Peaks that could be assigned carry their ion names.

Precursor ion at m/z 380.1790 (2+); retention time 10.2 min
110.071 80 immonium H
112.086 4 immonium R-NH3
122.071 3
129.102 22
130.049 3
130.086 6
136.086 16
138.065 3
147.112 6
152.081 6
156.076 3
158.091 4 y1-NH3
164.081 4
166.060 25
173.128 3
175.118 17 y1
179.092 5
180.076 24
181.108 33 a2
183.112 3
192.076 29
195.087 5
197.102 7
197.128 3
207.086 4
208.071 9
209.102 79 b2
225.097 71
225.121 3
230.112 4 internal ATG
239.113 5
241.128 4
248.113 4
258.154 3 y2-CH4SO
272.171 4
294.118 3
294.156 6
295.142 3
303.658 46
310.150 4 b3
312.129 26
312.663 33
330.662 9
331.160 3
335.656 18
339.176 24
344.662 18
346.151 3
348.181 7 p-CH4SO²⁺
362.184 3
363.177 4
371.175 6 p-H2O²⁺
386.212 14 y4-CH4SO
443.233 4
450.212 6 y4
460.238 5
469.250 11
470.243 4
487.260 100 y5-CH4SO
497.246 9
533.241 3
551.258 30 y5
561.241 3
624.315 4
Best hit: HATGAM(+15.99)R
Reliability: low
Alternative assignments: AHTGM(+15.99)AR (very low)
Different peptides fit this precursor.
Observed mass: 758.343 Da

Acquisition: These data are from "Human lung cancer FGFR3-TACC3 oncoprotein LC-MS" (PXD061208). Organism: Homo sapiens. Sample details: strain: A549; material: cell lysate immunoprecipitate; extract: anti-FLAG immunoprecipitation. Proteolysis: trypsin. Data were collected with HCD fragmentation on Orbitrap Exploris 480.